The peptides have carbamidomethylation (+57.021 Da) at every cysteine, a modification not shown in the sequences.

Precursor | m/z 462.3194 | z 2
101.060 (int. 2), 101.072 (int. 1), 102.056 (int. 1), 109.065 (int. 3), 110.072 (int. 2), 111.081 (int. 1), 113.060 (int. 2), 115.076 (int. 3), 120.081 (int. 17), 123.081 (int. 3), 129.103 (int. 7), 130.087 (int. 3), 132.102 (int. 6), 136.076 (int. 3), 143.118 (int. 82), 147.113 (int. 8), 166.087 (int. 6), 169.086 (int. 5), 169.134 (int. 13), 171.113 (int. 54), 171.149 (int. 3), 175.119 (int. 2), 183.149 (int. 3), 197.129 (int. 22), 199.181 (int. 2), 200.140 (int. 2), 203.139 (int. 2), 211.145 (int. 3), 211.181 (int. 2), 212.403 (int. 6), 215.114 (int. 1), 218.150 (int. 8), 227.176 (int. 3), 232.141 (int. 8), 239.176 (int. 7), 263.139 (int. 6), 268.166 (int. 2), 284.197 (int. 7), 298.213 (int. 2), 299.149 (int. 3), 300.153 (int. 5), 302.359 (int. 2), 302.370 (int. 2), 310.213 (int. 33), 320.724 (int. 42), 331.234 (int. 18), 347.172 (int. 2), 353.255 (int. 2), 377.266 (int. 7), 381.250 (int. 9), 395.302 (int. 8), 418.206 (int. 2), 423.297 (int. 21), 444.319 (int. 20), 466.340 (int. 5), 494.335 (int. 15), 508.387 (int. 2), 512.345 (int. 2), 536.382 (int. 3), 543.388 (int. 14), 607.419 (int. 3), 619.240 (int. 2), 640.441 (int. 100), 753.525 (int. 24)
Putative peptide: GILPVILAK 50%; or GILPVIIAK 50%
The I/L forms fit the peaks equally well.
Fragment annotation (best match): 129.103 (y1-H2O), 130.087 (y1-NH3), 143.118 (a2), 147.113 (y1), 169.134 (int PV-CO), 171.113 (b2), 183.149 (int LP-CO), 197.129 (int PV), 199.181 (int IL-CO), 200.140 (y2-H2O), 211.145 (int LP), 218.150 (y2), 227.176 (int IL), 284.197 (b3), 298.213 (int ILA), 310.213 (int LPV), 320.724 (y6^2+), 331.234 (y3), 353.255 (a4), 377.266 (y7^2+), 381.250 (b4), 423.297 (int ILPV), 444.319 (y4), 494.335 (int PVILA), 543.388 (y5), 640.441 (y6), 753.525 (y7)

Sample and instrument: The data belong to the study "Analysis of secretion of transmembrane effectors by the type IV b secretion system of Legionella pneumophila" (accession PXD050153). The sample originates from Legionella pneumophila. enzyme=trypsin. The spectra come from Q Exactive, and fragmentation was by HCD.